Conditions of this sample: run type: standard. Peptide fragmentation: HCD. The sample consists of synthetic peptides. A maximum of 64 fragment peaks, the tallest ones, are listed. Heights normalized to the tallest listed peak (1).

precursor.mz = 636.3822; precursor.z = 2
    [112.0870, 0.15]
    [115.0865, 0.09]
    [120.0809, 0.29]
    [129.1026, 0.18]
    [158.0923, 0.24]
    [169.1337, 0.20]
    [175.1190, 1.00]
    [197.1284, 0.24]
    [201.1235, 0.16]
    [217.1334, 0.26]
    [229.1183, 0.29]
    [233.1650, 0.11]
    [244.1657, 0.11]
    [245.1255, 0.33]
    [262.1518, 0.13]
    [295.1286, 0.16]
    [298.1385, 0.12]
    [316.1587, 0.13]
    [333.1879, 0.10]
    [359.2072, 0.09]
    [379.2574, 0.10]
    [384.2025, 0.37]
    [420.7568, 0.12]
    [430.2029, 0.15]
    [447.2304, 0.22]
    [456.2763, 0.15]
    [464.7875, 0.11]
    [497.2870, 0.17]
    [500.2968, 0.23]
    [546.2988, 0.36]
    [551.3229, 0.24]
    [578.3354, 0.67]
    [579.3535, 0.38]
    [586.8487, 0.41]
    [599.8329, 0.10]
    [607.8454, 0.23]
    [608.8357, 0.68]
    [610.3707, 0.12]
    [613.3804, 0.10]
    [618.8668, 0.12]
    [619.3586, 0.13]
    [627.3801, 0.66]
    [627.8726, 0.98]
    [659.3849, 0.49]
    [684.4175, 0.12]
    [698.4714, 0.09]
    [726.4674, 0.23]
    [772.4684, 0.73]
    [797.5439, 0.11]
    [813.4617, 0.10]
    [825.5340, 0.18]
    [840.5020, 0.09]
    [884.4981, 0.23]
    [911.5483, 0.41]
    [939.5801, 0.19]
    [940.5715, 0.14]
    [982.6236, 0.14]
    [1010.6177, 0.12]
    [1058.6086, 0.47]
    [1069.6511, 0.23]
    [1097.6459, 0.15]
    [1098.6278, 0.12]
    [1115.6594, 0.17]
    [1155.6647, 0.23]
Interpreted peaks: 112.0870 imm(R-NH3), 120.0809 imm(F), 158.0923 y1-NH3, 169.1337 a2, 175.1190 y1, 197.1284 b2, 245.1255 y2-NH3, 262.1518 y2, 316.1587 y3-NH3, 333.1879 y3, 430.2029 y4-NH3, 447.2304 y4, 456.2763 y8-NH3++, 464.7875 y8++, 500.2968 b4, 546.2988 y5, 578.3354 y10-NH3++, 586.8487 y10++, 613.3804 b5, 627.3801 prec-H2O++, 627.8726 prec-NH3++, 659.3849 y6, 698.4714 a6, 726.4674 b6, 772.4684 y7, 797.5439 a7, 825.5340 b7, 911.5483 y8-NH3, 939.5801 b8, 982.6236 a9, 1010.6177 b9, 1058.6086 y9-NH3, 1069.6511 a10, 1097.6459 b10, 1155.6647 y10-NH3
Leading candidate: VPFRLLVNASR
Probability correct: 99%
Also possible: none
Modified residues: none | Calculated mass: 1270.7510 Da | Mass error: -0.9 ppm | Intensity explained: 67% | Precursor neutral mass: 1270.750 Da | Residues whose order the peaks leave open: none